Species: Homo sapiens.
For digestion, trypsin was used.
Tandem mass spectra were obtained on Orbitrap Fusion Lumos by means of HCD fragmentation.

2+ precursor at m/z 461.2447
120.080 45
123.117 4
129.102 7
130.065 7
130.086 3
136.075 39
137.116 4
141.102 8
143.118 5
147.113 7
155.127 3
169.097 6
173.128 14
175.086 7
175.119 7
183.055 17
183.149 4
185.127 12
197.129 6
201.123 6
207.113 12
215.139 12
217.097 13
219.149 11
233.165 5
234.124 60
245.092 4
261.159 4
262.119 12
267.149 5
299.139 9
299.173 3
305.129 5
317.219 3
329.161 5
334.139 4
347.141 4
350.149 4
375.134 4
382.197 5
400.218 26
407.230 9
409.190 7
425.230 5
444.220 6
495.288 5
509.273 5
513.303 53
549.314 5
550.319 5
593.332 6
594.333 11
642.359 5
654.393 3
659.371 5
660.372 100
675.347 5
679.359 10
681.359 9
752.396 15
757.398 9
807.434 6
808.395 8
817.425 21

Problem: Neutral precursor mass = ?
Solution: Mass (neutral) 920.475 Da, computed as (m/z − 1.00728) × 2.

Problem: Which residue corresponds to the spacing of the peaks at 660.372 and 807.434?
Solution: Delta = 147.062; match: phenylalanine (F) (residue mass 147.068).

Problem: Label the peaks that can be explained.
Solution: 660.372 is y5; 234.124 is a2; 513.303 is y4; 120.080 is immonium F; 400.218 is y3; 185.127 is y1; 262.119 is b2; 215.139 is LT internal; 409.190 is b3; 197.129 is LT-18 internal; 807.434 is y6; 495.288 is y4-18; 642.359 is y5-18; 233.165 is FL-28 internal; 245.092 is b2-17; 261.159 is FL internal; 299.173 is y2

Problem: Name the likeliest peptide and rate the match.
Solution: NFFLTNR(+10.01)
Match confidence: 0.99
Lower-ranked matches: none in contention

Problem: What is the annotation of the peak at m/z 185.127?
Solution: m/z 185.127 is identified as y1, representing the last residue (R), charge 1+.

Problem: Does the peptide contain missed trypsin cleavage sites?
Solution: Count: 0.

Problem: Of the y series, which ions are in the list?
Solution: y1, y2, y3, y4, y5 and y6.

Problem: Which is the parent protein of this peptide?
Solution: Calpain-2 catalytic subunit (CAPN2, P17655), residues 451 to 457.